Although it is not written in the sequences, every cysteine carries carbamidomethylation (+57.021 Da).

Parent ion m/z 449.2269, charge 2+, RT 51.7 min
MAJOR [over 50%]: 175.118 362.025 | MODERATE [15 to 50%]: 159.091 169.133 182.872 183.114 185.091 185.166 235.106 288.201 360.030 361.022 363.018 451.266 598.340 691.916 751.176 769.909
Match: DPSFYLR [very high]
Modifications: none; Error: +0.0 ppm; Explained intensity: 34%; Cleavages seen: 4 of 6; Protein: Serine/threonine-protein kinase PknB (pknB, P9WI81); Taxon: Mycobacterium tuberculosis; Measured neutral mass: 896.439 Da
Peaks accounted for:
175.12  y1
288.20  y2
451.27  y3
598.34  y4
185.09  a2

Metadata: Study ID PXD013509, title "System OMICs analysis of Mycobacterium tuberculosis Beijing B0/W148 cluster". The specimen is from Mycobacterium tuberculosis. Sample conditions: material: cells; medium: Middlebrook 7H9 with OADC; extract: whole-cell lysate, in-gel trypsin digest. Digest: trypsin. The spectra were recorded on Q Exactive.